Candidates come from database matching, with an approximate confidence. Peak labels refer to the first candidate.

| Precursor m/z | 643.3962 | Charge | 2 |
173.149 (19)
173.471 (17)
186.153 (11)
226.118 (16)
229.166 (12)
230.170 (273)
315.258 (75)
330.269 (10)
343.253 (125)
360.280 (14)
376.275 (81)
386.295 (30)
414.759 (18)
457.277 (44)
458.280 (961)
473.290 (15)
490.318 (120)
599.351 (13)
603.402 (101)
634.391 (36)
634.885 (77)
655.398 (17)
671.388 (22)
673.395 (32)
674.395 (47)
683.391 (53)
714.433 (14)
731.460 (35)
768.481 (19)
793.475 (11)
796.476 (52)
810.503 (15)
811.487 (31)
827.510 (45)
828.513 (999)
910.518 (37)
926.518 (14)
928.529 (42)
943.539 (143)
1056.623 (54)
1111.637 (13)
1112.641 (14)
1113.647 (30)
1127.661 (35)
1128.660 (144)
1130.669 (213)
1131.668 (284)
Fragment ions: internal PQ (226.118), tag ion (230.170), a1 (315.258), b1 (343.253), y1 (376.275), y5(2+) (414.759), b2 (458.280), y2-17 (473.290), y2 (490.318), y3 (603.402), parent-18(2+) (634.391), parent-17(2+) (634.885), a4 (655.398), b4 (683.391), y4-17 (714.433), y4 (731.460), a5 (768.481), b5 (796.476), y5-17 (811.487), y5 (828.513), b6 (910.518), y6-17 (926.518), y6 (943.539)
ID: (tmt)-LDPQLNK(tmt), 99%
Elemental formula: C52[13C]8H102N12[15N]2O16
Monoisotopic mass: 1284.7807 Da
Error: -2.2 ppm
Matched intensity: 74%
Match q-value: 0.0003
Source protein: Putative 60S ribosomal protein (CTHT_0059140, G0SD68)
Protein positions: 59-65
Neutral mass: 1284.778 Da
Stretches of unproven order: none

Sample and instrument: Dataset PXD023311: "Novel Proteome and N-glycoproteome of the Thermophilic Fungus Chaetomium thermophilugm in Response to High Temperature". The sample material stems from Thermochaetoides thermophila. enzyme=trypsin. Mass spectrometer Q Exactive Plus, fragmentation HCD.